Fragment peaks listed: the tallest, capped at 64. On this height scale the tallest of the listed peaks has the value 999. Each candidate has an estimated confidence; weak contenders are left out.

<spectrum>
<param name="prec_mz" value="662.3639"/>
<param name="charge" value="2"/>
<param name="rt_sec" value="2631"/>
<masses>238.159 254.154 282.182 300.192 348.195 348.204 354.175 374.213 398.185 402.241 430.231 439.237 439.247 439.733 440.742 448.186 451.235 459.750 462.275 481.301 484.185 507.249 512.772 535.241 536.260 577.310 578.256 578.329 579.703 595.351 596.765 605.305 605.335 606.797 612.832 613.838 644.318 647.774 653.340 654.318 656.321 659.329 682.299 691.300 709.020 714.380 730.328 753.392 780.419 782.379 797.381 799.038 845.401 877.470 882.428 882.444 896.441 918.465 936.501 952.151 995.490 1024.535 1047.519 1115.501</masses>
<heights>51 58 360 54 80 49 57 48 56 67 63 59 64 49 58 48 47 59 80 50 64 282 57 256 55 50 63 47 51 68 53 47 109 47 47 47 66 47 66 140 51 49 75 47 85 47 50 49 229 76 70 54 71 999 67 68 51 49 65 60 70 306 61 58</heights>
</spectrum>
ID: VTVFPWNHPVK 90%
Molecular formula: C65H94N16O14; Theoretical neutral mass: 1322.7135 Da; Precursor error: -0.2 ppm; Backbone bonds with an ion: 4 of 10; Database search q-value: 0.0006
Identified fragments:
877.47: y7
282.18: b3-H2O
1024.54: y8
535.24: int. PWNH
780.42: y6
348.20: int. TVF
439.24: y7++
512.77: y8++
398.19: int. PWN
300.19: b3
577.31: y5-NH3
612.83: y10++

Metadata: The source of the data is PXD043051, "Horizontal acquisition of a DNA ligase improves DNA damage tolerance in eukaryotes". Biological source: Adineta vaga. Sample conditions: material: whole animal soluble protein extract. The protease used was trypsin. Mass spectrometer used: timsTOF Pro.